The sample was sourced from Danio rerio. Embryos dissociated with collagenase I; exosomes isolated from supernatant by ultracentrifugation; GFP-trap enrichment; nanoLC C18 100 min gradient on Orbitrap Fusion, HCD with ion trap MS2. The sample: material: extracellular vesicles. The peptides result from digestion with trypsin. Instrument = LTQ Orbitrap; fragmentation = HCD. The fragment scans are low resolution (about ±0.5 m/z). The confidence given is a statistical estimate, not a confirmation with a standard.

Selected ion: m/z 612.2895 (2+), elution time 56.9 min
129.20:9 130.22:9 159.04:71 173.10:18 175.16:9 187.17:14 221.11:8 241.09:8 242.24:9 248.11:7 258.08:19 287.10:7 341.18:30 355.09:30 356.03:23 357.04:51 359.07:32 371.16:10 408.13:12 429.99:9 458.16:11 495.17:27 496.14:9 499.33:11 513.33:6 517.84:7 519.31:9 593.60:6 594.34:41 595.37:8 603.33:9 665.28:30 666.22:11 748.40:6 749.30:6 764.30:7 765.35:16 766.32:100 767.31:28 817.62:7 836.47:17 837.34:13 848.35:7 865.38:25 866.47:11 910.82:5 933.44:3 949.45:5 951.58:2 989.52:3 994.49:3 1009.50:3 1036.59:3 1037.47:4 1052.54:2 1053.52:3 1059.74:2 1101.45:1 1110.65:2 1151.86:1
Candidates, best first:
  GDWVTAVSC[Carbamidomethyl]TK	99%
Modifications: carbamidomethylation on C9 | Bonds covered: 8 of 10 | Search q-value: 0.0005 | Protein: Titin isoform X1 (ttn.2, A0AC58GHF7)
What each peak is: 159.04 = immonium W; 173.10 = b2; 248.11 = y2; 341.18 = b3-H2O; 359.07 = b3; 408.13 = y3; 458.16 = b4; 495.17 = y4; 496.14 = y4+i; 594.34 = y5; 595.37 = y5+i; 603.33 = p-H2O^2; 665.28 = y6; 666.22 = y6+i; 748.40 = y7-H2O; 749.30 = y7-NH3; 766.32 = y7; 767.31 = y7+i; 848.35 = y8-NH3; 865.38 = y8; 866.47 = y8+i